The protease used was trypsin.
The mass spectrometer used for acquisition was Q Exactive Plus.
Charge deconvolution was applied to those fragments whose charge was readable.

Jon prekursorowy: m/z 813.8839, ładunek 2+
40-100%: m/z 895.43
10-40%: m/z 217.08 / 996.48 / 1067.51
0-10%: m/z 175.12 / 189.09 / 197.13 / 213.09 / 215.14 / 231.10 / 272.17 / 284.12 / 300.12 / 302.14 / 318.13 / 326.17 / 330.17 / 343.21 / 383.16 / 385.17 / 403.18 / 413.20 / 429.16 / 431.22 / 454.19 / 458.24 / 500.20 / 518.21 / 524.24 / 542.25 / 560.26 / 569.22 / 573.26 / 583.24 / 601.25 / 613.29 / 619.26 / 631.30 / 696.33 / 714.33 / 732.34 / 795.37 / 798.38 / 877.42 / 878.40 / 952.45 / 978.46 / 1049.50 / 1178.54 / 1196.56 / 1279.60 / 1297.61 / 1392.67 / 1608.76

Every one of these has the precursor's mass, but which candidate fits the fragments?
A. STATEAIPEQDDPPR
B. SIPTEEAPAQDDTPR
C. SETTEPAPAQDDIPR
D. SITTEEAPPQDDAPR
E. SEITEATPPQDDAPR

Best fit: E
b and y ions matched: 3 for A, 2 for B, 4 for C, 8 for D and 17 for E.

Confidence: confident
Matched peaks: 175.12 is y1 +R; 272.17 is y2 +P; 343.21 is y3 +A; 458.24 is y4 +D; 573.26 is y5 +D; 798.38 is y7 +PQ; 895.43 is y8 +P; 996.48 is y9 +T; 1067.51 is y10 +A; 1196.56 is y11 +E; 1297.61 is y12 +T; 217.08 is b2 +SE; 330.17 is b3 +I; 431.22 is b4 +T; 560.26 is b5 +E; 631.30 is b6 +A; 732.34 is b7 +T; 877.42 is y8-H2O; 878.40 is y8-NH3; 978.46 is y9-H2O; 1049.50 is y10-H2O; 1178.54 is y11-H2O; 1279.60 is y12-H2O; 413.20 is b4-H2O; 542.25 is b5-H2O; 613.29 is b6-H2O; 714.33 is b7-H2O; 189.09 is a2; 197.13 is int IT-H2O; 213.09 is int TE-H2O; 215.14 is int IT; 231.10 is int TE; 284.12 is int DAP; 302.14 is int TEA; 403.18 is int TEAT